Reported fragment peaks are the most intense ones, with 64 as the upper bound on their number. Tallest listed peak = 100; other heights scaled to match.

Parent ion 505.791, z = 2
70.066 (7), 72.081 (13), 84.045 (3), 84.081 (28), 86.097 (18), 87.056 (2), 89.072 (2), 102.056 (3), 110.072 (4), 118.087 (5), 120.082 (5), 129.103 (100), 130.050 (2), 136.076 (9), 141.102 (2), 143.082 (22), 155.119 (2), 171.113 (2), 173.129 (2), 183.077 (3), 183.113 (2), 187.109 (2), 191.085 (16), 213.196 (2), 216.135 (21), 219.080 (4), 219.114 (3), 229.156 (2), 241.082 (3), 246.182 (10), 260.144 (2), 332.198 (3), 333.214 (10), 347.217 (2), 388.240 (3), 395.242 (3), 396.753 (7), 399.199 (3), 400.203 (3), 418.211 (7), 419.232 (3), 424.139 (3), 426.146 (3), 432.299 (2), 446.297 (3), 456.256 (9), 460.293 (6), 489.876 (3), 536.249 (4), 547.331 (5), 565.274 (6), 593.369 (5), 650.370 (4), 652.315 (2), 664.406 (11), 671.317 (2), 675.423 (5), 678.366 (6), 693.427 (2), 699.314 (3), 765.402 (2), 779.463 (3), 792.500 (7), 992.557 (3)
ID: SMKAFISKV
Assignment confidence: confident
Mods: none; Calculated monoisotopic mass: 1009.5630 Da; Bond coverage: 7 of 8; Protein: Protein ecdysoneless homolog (ECD, O95905); Taxon: Homo sapiens; Precursor neutral mass: 1009.567 Da
Ions assigned: Imm-V (72.081), Imm-K-NH3 (84.081), Imm-L/I (86.097), y1 (118.087), Imm-F (120.082), a2 (191.085), b2 (219.080), y2-NH3 (229.156), y2 (246.182), int. AFI (332.198), y3 (333.214), y7-NH3²⁺ (388.240), y7²⁺ (396.753), b4-H2O (400.203), b4 (418.211), int. AFIS (419.232), y4 (446.297), int. KAFI (460.293), b5 (565.274), y5 (593.369), a6 (650.370), y6 (664.406), b6 (678.366), b7 (765.402), y7 (792.500)

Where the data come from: Taxonomy: Homo sapiens. Sample conditions: extract: MHC class I immunoprecipitated peptides. There was no protease digestion in this experiment. The instrument in this experiment was orbitrap.